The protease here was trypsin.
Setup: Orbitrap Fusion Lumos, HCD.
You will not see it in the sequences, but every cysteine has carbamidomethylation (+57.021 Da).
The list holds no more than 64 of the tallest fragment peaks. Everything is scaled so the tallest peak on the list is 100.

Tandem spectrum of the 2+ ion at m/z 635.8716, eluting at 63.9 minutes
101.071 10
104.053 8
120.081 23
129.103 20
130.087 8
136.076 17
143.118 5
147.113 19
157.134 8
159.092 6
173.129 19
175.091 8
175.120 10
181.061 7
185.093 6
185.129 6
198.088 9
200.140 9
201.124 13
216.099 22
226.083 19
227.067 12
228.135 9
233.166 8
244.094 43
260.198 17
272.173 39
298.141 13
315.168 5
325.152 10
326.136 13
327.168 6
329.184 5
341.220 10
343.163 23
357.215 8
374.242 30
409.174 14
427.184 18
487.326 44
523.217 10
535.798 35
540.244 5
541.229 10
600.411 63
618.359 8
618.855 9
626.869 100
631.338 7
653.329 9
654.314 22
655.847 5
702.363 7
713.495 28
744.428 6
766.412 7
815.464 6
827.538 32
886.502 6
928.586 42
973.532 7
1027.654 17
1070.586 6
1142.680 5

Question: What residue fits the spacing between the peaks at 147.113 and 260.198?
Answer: For a gap of 113.085, the match is leucine or isoleucine (L/I), with residue mass 113.084.

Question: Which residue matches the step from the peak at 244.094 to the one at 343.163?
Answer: A difference of 99.069 is observed; it matches valine (V), residue mass 99.068.

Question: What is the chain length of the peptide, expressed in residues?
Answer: The peptide is 11 residues long.

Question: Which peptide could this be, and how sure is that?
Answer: QDVTNIILNLK
Confidence: 0.99

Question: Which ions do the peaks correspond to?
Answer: 101.071 -> a1; 129.103 -> y1-H2O; 130.087 -> y1-NH3; 147.113 -> y1; 200.140 -> internal NI-CO; 216.099 -> a2; 226.083 -> b2-H2O; 227.067 -> b2-NH3; 228.135 -> internal NI; 244.094 -> b2; 260.198 -> y2; 315.168 -> a3; 325.152 -> b3-H2O; 326.136 -> b3-NH3; 329.184 -> internal TNI; 341.220 -> internal NII; 343.163 -> b3; 357.215 -> y3-NH3; 374.242 -> y3; 427.184 -> b4-NH3; 487.326 -> y4; 540.244 -> b5-H2O; 541.229 -> b5-NH3; 600.411 -> y5; 626.869 -> precursor-H2O^2; 653.329 -> b6-H2O; 654.314 -> b6-NH3; 713.495 -> y6; 766.412 -> b7-H2O; 827.538 -> y7; 928.586 -> y8; 1027.654 -> y9; 1142.680 -> y10
Likely also present: SLPSAAIDLLDR, charge 2, m/z 635.85; its peaks: 175.120 -> y1; 201.124 -> b2; 744.428 -> y6; 815.464 -> y7; 886.502 -> y8; 973.532 -> y9; 1070.586 -> y10